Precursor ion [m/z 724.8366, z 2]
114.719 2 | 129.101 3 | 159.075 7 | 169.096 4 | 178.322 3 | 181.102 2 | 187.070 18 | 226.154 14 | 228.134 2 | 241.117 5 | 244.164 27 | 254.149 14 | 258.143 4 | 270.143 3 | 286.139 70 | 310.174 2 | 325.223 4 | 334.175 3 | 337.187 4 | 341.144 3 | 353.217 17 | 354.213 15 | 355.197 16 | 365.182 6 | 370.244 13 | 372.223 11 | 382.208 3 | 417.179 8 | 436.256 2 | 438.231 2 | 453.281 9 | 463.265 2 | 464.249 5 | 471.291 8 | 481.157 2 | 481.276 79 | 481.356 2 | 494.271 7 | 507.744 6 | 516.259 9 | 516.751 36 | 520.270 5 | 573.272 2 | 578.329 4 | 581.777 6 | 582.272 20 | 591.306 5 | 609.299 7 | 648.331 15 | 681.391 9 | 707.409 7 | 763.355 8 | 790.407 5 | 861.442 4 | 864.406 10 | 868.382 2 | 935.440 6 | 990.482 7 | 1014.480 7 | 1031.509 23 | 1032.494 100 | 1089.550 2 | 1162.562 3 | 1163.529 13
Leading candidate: DAVMPATN(deam)GAGSSAAK, 0.99
Chemical formula: C58H97N17O24S; Theoretical neutral mass: 1447.6613 Da; Mass error: -1.8 ppm; Cleavages seen: 9 of 15
Identified fragments: y6 = 520.27; y7 = 591.31; y8 = 648.33; y9 = 763.36; y10 = 864.41; y11 = 935.44; y12 = 1032.49; y12^2 = 516.75; y13 = 1163.53; y13^2 = 582.27; b2 = 187.07; b3 = 286.14; b4 = 417.18; y1-H2O = 129.10; y12-H2O = 1014.48; y12-H2O^2 = 507.74; y13-H2O^2 = 573.27; a2 = 159.08; a3 = 258.14; int. PA = 169.10; int. PAT = 270.14

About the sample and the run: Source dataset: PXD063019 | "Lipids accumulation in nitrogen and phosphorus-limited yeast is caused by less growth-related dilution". Species in the dataset: Yarrowia lipolytica and Rhodotorula toruloides. Recorded for this sample: strain: IFO0880; material: cells; method: label-free data-dependent acquisition, Orbitrap Fusion Lumos. enzyme=trypsin. Which fragmentation method? HCD.